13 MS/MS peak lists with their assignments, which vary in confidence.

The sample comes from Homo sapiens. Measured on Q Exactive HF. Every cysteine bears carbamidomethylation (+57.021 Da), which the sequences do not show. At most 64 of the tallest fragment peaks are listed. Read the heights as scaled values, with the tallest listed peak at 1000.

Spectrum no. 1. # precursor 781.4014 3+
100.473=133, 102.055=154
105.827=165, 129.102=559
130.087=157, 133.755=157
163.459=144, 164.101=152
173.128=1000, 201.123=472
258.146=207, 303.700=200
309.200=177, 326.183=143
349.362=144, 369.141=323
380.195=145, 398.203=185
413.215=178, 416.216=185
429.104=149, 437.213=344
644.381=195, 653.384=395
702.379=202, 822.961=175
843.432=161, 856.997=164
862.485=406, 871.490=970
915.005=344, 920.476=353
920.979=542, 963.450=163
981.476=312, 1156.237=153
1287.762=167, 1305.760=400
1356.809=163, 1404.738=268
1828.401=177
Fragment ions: nothing assigned
Call: no confident match

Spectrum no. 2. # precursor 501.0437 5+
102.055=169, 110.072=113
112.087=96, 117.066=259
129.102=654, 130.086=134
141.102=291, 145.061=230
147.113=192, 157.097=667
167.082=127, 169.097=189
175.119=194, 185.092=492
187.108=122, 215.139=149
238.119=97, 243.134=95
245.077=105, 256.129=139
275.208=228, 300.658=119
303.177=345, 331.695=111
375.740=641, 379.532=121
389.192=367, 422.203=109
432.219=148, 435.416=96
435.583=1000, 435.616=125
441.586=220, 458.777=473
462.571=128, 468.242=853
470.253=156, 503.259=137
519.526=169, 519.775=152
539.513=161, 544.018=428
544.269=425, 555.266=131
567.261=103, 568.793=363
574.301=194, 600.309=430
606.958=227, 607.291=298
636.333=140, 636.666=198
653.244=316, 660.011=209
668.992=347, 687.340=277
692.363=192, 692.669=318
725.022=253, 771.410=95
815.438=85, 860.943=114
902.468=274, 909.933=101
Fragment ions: 175.119 y1, 303.177 y2, 432.219 y3, 503.259 y4, 600.309 y5, 300.658 y5^2, 687.340 y6, 815.438 y7, 902.468 y8, 568.793 y10^2, 379.532 y10^3, 909.933 y16^2, 606.958 y16^3, 668.992 y18^3, 692.669 y19^3, 725.022 y20^3, 145.061 b2, 860.943 y16-H3PO4^2, 117.066 a2, 238.119 int SPA-H2O, 256.129 int SPA, 102.055 Imm-E, 110.072 Imm-H, 112.087 Imm-R-NH3, 607.291 y16^3 isotope
Call: GSPSPASVSSGRKS[+79.9663]PHSKSPAEQR - about even; GSPSPASVS[+79.9663]SGRKSPHSKSPAEQR - less likely; GSPSPASVSS[+79.9663]GRKSPHSKSPAEQR - less likely
The doubt is over which residue is modified.
From protein: Serine/threonine-protein kinase A-Raf (ARAF, P10398)

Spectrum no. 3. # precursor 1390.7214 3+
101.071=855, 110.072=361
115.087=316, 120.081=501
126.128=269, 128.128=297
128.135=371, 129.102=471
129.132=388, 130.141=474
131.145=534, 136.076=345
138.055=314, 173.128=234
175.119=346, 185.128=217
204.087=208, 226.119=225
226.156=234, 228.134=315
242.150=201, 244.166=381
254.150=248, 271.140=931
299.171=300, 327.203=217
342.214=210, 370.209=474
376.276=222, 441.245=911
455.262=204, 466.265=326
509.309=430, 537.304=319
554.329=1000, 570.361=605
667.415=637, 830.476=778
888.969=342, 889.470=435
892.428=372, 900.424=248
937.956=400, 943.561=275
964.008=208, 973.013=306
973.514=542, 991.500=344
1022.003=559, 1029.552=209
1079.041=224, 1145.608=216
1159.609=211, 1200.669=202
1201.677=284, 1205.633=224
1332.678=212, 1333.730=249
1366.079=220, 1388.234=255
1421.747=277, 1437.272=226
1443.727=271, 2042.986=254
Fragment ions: nothing assigned
Call: unidentified

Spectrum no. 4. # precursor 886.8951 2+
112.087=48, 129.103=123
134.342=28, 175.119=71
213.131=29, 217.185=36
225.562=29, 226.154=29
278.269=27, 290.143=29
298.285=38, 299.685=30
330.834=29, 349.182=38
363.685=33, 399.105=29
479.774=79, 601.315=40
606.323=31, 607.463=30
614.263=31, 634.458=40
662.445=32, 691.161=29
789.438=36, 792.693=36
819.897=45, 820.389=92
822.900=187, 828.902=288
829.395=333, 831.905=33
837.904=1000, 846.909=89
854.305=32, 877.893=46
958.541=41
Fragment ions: nothing assigned
Call: unassigned

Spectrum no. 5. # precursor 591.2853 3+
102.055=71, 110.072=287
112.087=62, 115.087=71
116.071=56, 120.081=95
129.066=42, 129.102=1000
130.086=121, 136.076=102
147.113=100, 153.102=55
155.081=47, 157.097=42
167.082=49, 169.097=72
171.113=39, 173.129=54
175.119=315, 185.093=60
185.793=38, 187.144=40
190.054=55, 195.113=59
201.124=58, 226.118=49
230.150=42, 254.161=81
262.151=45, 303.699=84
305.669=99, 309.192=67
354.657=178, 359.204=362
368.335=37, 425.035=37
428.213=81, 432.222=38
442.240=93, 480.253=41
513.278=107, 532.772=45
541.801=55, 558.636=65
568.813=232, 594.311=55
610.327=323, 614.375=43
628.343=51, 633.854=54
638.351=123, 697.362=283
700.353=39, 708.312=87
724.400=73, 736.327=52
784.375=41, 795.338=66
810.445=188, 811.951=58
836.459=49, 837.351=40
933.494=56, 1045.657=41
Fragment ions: 175.119 y1, 262.151 y2, 708.312 y6, 354.657 y6^2, 795.338 y7, 230.150 b2, 736.327 b6, 532.772 b9^2, 442.240 y4-H3PO4, 513.278 y5-H3PO4, 610.327 y6-H3PO4, 305.669 y6-H3PO4^2, 697.362 y7-H3PO4, 810.445 y8-H3PO4, 428.213 b4-H3PO4, 638.351 b6-H3PO4, 480.253 b8-H2O^2, 102.055 Imm-E, 112.087 Imm-R-NH3
Call: KTES[+79.9663]PIKLSPAT[+79.9663]PSR - highly likely
Modified residues: phosphorylation on S4 and phosphorylation on T12 | Formula: C70H124N20O29P2 | Monoisotopic mass: 1770.8318 Da | Explained intensity: 35% | From protein: ATPase MORC2 (MORC2, Q9Y6X9)

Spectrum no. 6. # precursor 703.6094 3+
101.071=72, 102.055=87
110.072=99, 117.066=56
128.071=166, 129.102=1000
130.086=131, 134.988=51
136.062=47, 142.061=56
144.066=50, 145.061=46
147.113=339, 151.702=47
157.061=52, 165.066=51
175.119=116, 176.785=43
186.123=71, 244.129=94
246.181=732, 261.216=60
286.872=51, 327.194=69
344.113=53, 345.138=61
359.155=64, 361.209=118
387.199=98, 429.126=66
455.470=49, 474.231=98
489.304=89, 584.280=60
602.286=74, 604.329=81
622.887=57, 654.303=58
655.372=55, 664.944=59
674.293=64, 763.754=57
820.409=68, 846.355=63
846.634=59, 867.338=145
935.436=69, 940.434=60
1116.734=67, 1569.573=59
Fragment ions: nothing assigned
Call: no peptide assigned

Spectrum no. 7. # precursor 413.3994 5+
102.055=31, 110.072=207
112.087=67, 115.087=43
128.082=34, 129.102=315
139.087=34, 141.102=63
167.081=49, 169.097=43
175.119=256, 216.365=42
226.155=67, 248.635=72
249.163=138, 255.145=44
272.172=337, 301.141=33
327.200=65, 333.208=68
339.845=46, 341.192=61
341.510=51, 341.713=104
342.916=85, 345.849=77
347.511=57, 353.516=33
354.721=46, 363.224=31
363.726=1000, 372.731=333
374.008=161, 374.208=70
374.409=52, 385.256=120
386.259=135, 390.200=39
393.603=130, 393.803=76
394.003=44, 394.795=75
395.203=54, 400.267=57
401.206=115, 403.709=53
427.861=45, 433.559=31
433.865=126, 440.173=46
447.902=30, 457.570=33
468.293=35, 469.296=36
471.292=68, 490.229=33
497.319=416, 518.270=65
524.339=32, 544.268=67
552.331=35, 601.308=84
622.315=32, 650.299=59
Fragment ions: nothing assigned
Call: unknown

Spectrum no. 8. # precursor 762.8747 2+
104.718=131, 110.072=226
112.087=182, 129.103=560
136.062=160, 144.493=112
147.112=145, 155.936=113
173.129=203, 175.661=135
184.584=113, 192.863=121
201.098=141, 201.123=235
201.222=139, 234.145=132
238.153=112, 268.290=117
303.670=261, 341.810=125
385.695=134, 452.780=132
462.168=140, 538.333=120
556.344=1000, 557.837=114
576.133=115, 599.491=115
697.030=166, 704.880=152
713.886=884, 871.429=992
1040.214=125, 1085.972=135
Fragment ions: nothing assigned
Call: not identified

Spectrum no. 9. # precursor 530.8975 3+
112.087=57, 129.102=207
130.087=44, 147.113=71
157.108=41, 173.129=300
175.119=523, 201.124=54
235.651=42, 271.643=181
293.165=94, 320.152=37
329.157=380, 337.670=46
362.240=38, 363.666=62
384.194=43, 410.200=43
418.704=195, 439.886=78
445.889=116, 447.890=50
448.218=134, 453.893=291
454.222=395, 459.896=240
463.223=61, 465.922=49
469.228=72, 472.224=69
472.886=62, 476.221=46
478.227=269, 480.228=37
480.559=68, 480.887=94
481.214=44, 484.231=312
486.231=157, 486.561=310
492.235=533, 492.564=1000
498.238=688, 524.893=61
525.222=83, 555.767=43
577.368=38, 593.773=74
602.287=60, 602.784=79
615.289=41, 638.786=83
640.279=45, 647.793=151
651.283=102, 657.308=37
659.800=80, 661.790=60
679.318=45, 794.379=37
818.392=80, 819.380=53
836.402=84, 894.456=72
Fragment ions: nothing assigned
Call: not identified

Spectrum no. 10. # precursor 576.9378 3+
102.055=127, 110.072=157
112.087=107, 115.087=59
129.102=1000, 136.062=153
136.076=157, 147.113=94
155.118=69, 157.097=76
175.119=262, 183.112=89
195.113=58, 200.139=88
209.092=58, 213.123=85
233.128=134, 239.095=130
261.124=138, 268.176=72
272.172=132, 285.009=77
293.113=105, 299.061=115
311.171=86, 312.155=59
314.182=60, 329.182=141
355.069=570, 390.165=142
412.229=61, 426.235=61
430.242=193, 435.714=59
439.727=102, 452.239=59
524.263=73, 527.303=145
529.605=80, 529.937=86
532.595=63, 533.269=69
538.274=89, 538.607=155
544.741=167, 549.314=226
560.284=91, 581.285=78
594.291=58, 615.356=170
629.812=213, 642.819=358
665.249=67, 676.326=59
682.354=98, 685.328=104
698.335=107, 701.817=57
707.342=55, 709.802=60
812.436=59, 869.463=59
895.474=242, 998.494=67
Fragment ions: 175.119 y1, 272.172 y2, 430.242 y4, 615.356 y6, 200.139 b2, 329.182 b3, 426.235 b4, 412.229 y4-H2O, 812.436 y8-H3PO4, 183.112 b2-NH3, 311.171 b3-H2O, 312.155 b3-NH3, 629.812 b12-H3PO4^2, 314.182 int QGK, 390.165 int EPY, 102.055 Imm-E, 112.087 Imm-R-NH3, 136.076 Imm-Y
Call: KAEPYETS[+79.9663]QGKGTPR - more likely than not; KAEPYET[+79.9663]SQGKGTPR - less likely
The doubt is over which residue is modified.
From protein: Serine/threonine-protein kinase tousled-like 2 (TLK2, Q86UE8)

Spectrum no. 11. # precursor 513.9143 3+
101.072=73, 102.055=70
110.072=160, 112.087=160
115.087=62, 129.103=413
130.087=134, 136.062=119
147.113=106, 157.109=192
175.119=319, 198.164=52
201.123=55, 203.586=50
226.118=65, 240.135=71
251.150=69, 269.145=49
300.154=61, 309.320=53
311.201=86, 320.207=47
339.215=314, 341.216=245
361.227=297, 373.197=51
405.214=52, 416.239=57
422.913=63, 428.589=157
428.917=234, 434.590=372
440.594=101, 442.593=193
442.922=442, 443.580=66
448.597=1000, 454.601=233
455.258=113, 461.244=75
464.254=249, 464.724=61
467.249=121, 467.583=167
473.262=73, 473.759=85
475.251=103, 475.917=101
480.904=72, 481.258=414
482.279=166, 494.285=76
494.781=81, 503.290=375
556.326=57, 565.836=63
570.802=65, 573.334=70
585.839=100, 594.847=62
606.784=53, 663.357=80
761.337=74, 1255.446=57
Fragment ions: nothing assigned
Call: unknown

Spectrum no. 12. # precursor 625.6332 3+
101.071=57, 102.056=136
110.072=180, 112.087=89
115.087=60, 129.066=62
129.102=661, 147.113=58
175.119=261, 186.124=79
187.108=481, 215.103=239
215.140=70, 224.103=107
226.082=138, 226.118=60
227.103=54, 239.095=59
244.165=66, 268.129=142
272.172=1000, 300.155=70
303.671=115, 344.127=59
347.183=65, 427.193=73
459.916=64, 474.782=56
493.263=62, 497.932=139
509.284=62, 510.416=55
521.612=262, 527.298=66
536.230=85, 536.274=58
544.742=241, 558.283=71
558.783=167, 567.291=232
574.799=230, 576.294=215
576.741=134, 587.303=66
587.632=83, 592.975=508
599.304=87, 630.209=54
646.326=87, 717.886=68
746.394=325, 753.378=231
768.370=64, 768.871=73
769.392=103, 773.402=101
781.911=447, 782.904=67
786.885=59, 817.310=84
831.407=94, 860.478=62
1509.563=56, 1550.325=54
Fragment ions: nothing assigned
Call: unidentified

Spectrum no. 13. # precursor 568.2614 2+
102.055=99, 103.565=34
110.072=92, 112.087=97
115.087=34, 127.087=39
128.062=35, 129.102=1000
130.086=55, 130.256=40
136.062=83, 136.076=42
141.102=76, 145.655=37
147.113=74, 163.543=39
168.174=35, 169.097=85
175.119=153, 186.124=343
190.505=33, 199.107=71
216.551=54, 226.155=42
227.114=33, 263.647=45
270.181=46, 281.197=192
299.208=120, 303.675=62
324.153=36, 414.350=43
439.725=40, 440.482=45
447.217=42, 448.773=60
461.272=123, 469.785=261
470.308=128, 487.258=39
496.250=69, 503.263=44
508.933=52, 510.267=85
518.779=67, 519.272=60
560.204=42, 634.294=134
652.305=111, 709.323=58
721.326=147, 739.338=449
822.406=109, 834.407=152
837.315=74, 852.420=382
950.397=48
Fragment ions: 175.119 y1, 496.250 y4, 837.315 y7, 950.397 y8, 186.124 b2, 299.208 b3, 652.305 y6-H3PO4, 739.338 y7-H3PO4, 852.420 y8-H3PO4, 169.097 b2-NH3, 281.197 b3-H2O, 519.272 precursor-H3PO4^2, 112.087 Imm-R-NH3
Call: GKLSS[+79.9663]SFSSR - about even; GKLSSS[+79.9663]FSSR - less likely; GKLS[+79.9663]SSFSSR - less likely
The doubt is over which residue is modified.
From protein: Bromodomain adjacent to zinc finger domain protein 1A (BAZ1A, Q9NRL2)